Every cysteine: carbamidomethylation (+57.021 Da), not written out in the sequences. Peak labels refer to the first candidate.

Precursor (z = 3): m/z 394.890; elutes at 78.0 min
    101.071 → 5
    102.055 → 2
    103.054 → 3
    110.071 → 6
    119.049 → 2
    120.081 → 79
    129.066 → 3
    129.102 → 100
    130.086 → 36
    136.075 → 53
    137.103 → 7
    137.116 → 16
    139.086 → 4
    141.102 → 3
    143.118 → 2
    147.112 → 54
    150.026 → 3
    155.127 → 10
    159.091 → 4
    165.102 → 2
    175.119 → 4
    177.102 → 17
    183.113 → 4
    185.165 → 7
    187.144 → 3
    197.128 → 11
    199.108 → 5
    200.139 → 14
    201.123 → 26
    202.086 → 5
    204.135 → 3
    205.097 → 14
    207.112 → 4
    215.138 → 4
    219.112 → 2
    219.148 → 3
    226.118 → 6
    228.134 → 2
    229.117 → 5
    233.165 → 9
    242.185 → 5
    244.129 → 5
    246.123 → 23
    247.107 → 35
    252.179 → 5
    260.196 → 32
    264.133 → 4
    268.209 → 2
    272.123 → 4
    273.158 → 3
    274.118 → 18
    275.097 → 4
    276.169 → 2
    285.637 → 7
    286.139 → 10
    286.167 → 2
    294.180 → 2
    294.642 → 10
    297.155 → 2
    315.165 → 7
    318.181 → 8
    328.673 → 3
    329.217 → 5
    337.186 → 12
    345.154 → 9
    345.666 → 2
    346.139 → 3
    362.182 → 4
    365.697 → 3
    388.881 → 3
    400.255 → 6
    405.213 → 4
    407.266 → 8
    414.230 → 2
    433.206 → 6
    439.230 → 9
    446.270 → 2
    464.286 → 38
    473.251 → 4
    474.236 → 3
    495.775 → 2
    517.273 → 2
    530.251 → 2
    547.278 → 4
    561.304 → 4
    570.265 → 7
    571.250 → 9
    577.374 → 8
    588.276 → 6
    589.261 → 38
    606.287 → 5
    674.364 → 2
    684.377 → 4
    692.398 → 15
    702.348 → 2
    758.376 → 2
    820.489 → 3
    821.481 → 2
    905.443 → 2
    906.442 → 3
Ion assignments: 101.071 = a1; 120.081 = imm. F; 129.102 = y1-H2O; 130.086 = y1-NH3; 136.075 = imm. Y; 147.112 = y1; 177.102 = internal-GF-CO; 200.139 = internal-AK; 201.123 = internal-DI-CO; 204.135 = y3++; 205.097 = internal-GF; 229.117 = internal-DI; 242.185 = y2-H2O; 244.129 = internal-KD; 260.196 = y2; 264.133 = a2; 274.118 = b2-H2O; 275.097 = b2-NH3; 286.139 = internal-DIG; 294.642 = b5-H2O++; 315.165 = internal-AKD; 318.181 = internal-IGF; 345.154 = b3-H2O; 346.139 = b3-NH3; 388.881 = precursor-H2O+++; 407.266 = y3; 433.206 = internal-DIGF; 446.270 = y8++; 464.286 = y4; 473.251 = b4-H2O; 474.236 = b4-NH3; 577.374 = y5; 588.276 = b5-H2O; 589.261 = b5-NH3; 606.287 = b5; 692.398 = y6; 702.348 = b6-NH3; 758.376 = b7-H2O; 820.489 = y7; 905.443 = b8-H2O; 906.442 = b8-NH3
Assignment: QYAKDIGFIK, confident
Modifications: none | Formula: C56H87N13O15 | Share of listed intensity explained: 68% | Cleavages seen: 8 of 9 | Protein match: Small ribosomal subunit protein uS14 (RPS29, P62273) | Order not shown by the fragments: Q1-Y2

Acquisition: The sample originates from Homo sapiens. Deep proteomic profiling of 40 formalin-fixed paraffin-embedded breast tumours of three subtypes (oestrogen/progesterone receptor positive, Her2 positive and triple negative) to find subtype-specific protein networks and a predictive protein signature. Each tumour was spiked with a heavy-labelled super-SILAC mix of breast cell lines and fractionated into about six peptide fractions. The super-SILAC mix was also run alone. Recorded for this sample: material: breast tumour tissue (FFPE) spiked with super-SILAC mix. Digestion enzyme: trypsin. Ions fragmented via HCD.